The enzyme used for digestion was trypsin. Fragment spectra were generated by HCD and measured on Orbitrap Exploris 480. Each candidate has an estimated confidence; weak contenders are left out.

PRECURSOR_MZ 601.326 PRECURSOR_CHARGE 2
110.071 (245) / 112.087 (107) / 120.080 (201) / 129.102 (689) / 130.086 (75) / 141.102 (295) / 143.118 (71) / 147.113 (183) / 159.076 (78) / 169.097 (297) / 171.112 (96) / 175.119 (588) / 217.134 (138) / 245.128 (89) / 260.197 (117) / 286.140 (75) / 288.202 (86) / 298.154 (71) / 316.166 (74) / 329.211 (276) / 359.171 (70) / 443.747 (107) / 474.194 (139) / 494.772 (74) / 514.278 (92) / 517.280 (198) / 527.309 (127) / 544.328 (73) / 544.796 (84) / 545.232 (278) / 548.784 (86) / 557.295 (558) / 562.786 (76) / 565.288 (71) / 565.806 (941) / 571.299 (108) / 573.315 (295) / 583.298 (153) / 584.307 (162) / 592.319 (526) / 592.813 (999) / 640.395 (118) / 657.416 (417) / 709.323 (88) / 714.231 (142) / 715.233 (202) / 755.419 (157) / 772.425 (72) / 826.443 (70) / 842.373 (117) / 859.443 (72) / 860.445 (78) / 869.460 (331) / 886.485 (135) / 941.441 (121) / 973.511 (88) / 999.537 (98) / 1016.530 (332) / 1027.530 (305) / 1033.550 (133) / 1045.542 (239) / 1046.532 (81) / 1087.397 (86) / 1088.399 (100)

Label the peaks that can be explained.
imm R-NH3 112.087, imm F 120.080, a2+ 141.102, b2+ 169.097, y1+ 175.119, internal PF-CO 217.134, internal PF 245.128, b3-H2O+ 298.154, b3+ 316.166, y5++ 329.211, internal PFN 359.171, y7++ 443.747, y8++ 517.280, y4-NH3+ 527.309, y4+ 544.328, b5+ 545.232, y9-NH3++ 557.295, y9++ 565.806, precursor-H2O++ 592.319, precursor-NH3++ 592.813, y5-NH3+ 640.395, y5+ 657.416, y6-NH3+ 755.419, y7-NH3+ 869.460, y7+ 886.485, a9+ 999.537, y8-NH3+ 1016.530, b9+ 1027.530, y8+ 1033.550

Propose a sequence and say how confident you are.
APFNDLNVRR
Confidence: 99%
Alternatives: -

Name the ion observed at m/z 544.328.
The signal at m/z 544.328 corresponds to y4+, namely the last 4 residues (NVRR), charge 1+.

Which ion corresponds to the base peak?
It is precursor-NH3++ at m/z 592.813: the whole peptide after loss of ammonia.

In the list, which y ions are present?
y1, y4, y5, y7, y8 and y9.

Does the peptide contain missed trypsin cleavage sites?
1: after R9.